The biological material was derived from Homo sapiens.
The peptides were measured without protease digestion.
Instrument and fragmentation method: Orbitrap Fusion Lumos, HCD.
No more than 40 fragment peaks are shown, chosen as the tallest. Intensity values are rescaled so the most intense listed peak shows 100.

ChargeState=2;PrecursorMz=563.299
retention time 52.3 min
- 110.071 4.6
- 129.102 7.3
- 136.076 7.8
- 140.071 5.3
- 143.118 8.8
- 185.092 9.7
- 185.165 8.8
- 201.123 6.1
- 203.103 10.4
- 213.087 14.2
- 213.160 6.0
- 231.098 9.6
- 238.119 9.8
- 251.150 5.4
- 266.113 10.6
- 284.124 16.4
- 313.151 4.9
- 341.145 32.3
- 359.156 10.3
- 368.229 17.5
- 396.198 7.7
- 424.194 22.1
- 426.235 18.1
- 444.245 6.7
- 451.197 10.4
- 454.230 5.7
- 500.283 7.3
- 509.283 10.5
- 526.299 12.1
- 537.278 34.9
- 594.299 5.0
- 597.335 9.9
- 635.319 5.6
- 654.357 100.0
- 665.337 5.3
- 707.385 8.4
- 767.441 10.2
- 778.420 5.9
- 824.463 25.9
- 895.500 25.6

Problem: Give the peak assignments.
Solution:
y_7 654.357
b_4-H2O 341.145
y_9 824.463
y_10 895.500
y_3 368.229
b_3-H2O 284.124
b_2-H2O 213.087
y_5 526.299
a_2 203.103
b_4 359.156
y_8 767.441
y_6 597.335
b_2 231.098
y_2-H2O 213.160
b_5-H2O 454.230
internal-HL 251.150
imm. H 110.071

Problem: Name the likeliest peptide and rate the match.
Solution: ETAGIGASAHLV (0.99)

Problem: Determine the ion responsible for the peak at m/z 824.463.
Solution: Assignment for m/z 824.463: y_9, i.e. the last 9 residues (GIGASAHLV), charge 1+.

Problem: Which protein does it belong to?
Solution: Nicotinamide phosphoribosyltransferase (NAMPT, P43490), residues 202 to 213.

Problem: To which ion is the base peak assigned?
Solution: m/z 654.357 is identified as y_7, representing the last 7 residues (GASAHLV), charge 1+.

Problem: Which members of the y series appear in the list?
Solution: y3, y5, y6, y7, y8, y9 and y10.